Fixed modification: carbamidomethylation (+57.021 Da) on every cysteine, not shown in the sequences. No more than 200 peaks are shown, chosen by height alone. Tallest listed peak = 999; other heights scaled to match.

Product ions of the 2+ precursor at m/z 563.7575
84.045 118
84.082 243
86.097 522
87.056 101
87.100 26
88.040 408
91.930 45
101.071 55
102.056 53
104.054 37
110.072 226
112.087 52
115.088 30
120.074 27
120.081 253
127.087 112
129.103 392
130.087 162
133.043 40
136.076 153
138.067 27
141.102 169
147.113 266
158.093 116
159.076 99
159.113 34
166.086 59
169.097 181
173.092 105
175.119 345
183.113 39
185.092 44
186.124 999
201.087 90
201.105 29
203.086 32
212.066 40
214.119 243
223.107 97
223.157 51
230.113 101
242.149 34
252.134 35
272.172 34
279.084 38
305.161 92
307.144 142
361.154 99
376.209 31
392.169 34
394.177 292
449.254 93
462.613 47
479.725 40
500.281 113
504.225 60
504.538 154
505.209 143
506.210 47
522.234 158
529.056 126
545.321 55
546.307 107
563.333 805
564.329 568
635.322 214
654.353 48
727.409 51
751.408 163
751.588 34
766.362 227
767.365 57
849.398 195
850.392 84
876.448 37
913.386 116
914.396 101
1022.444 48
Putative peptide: NVM(+15.99)MIQSCK - 0.99
Modifications: oxidation on M3 | Elemental formula: C44H79N13O15S3 | Theoretical neutral mass: 1125.4981 Da | Error: +2.1 ppm | Bonds covered: 7 of 8 | From protein: CCN family member 1 (Ccn1, P18406) | Residues whose order the peaks leave open: N1-V2
Ions assigned: 84.045 -> imm Q-NH3; 84.082 -> imm K-NH3; 86.097 -> imm L/I; 87.056 -> a1+; 87.100 -> imm L/I iso1; 101.071 -> imm Q; 104.054 -> imm M; 129.103 -> y1-H2O+; 130.087 -> y1-NH3+; 133.043 -> imm C(cam); 147.113 -> y1+; 186.124 -> a2+; 214.119 -> b2+; 242.149 -> int(IQ); 279.084 -> int(M(+15.99)M); 307.144 -> y2+; 361.154 -> b3+; 392.169 -> int(M(+15.99)MI); 394.177 -> y3+; 504.225 -> y4-H2O+; 505.209 -> y4-NH3+; 506.210 -> y4-NH3+ iso1; 522.234 -> y4+; 635.322 -> y5+; 766.362 -> y6+; 767.365 -> y6+ iso1; 849.398 -> y7-CH4SO+; 913.386 -> y7+; 914.396 -> y7+ iso1

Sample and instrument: The material is from Mus musculus. Conditions of this sample: strain: GAN-KP gastric cancer cells; material: extracellular vesicles from conditioned medium. Enzyme: trypsin. Data acquired on Q Exactive.